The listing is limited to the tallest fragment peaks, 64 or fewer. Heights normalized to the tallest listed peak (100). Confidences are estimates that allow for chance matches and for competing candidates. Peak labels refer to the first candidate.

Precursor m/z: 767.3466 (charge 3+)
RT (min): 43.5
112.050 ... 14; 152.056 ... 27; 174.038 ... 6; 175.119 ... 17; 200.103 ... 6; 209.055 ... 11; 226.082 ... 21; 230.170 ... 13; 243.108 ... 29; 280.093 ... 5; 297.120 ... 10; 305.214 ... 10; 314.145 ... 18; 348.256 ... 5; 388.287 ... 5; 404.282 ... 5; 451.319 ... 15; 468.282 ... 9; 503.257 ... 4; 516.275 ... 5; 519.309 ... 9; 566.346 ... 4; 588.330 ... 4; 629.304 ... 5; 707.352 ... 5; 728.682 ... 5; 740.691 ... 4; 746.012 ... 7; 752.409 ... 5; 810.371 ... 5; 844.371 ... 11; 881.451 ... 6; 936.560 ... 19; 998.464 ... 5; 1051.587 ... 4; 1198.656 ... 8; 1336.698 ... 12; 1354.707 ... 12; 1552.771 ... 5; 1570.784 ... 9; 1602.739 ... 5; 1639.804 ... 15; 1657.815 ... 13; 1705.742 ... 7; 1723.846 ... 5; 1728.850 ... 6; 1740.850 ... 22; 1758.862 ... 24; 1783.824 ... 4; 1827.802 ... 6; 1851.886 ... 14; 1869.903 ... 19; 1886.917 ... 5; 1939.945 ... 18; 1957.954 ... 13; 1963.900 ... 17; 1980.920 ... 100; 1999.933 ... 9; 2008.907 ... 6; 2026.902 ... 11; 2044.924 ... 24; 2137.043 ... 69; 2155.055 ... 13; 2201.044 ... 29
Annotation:
- y(1), 451.32
- tag ion, 305.21
- b(2), 519.31
- precursor-CH4SO+++, 746.01
- y(5), 881.45
- b(1), 404.28
- y(4), 752.41
- b(3)-H3PO4, 588.33
- y(2), 566.35
Call: (tmtpro)-VDS(ph)EGERM(ox)DEGEDK(tmtpro) 90%
PTMs: a TMTpro tag on the N-terminus, phosphorylation on S3, oxidation on M8 and a TMTpro tag on K14; Chemical formula: C77[13C]14H149N20[15N]4O40PS; Monoisotopic mass: 2299.0172 Da; Error: +0.3 ppm; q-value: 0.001; Taxon: Mus musculus; Measured neutral mass: 2299.018 Da

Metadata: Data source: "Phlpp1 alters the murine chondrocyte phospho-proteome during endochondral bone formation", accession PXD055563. The specimen is from Mus musculus. The sample: material: chondrocytes; extract: phosphopeptide enriched (Fe-NTA); fraction: 01. Digestion protease: trypsin. Acquisition instrument: Orbitrap Fusion Lumos.